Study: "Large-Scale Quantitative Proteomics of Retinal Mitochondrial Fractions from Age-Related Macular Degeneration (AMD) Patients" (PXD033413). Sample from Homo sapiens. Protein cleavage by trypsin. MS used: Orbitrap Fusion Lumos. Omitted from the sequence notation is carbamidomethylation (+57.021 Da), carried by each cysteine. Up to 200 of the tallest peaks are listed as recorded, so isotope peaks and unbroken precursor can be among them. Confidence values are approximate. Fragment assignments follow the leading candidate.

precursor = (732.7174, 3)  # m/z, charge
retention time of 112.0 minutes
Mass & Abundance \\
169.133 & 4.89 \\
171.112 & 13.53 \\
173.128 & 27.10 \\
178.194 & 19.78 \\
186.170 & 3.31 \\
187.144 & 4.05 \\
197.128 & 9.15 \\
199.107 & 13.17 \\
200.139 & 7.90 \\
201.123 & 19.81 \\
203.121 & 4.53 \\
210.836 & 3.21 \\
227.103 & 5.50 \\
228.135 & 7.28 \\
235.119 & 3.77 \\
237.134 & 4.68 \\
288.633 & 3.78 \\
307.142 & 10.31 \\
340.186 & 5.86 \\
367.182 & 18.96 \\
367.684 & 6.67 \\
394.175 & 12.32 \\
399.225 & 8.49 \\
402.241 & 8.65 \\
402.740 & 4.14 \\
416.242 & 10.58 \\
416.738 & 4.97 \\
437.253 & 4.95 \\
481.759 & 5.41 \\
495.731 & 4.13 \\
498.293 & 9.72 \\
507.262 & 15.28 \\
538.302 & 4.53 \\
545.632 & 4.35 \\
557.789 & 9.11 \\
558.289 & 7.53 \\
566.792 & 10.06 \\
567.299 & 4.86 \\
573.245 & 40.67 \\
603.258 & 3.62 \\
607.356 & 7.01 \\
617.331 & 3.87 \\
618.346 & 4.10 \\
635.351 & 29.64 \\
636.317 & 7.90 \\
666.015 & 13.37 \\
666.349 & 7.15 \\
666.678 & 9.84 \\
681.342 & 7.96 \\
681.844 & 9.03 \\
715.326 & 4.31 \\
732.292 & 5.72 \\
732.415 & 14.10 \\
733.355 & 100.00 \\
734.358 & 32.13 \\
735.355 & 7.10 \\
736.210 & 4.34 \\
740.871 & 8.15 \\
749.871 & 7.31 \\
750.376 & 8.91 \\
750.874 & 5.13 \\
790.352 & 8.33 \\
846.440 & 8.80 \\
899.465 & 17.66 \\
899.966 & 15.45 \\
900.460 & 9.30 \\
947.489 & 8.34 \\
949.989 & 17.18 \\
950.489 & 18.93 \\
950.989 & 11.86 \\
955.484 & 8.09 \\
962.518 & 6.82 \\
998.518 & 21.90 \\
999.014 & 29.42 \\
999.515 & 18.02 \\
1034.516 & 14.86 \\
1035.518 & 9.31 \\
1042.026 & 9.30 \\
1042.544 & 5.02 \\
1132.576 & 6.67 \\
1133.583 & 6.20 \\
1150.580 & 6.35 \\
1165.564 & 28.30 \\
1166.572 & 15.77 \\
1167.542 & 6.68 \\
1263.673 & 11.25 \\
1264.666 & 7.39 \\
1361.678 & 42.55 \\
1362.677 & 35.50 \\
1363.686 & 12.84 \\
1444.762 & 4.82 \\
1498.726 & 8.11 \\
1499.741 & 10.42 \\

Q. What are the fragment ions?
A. [(1361.68, "y12"), (1362.68, "y12 isotope"), (635.35, "int. PTSLVH"), (999.01, "y18(2+) isotope"), (1165.56, "y10"), (173.13, "a2"), (998.52, "y18(2+)"), (201.12, "b2"), (367.18, "y6(2+)"), (950.49, "y17(2+) isotope"), (999.52, "y18(2+) 2nd isotope"), (899.47, "y16(2+)"), (949.99, "y17(2+)"), (1166.57, "y10 isotope"), (899.97, "y16(2+) isotope"), (507.26, "y4"), (1034.52, "y9"), (171.11, "int. PT-CO"), (666.02, "y18(3+)"), (199.11, "int. PT"), (1363.69, "y12 2nd isotope"), (394.18, "y3"), (950.99, "y17(2+) 2nd isotope"), (1499.74, "y13 isotope"), (307.14, "y2"), (666.68, "y18(3+) 2nd isotope"), (498.29, "int. PTSLV"), (1035.52, "y9 isotope"), (900.46, "y16(2+) 2nd isotope"), (1042.03, "y19(2+)"), (197.13, "int. PV"), (681.84, "y12(2+) isotope"), (750.38, "y13(2+) isotope"), (846.44, "y7"), (399.23, "b4"), (947.49, "y8"), (740.87, "y13-H2O(2+)"), (1498.73, "y13"), (681.34, "y12(2+)"), (749.87, "y13(2+)"), (666.35, "y18(3+) isotope"), (367.68, "y6(2+) isotope"), (340.19, "int. LPE"), (227.10, "int. PE"), (750.87, "y13(2+) 2nd isotope"), (437.25, "int. SLVH"), (169.13, "int. PV-CO"), (237.13, "int. VH"), (235.12, "int. HP")]

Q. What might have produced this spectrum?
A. LSPTSLVHPVMSTLPELSCK (99%)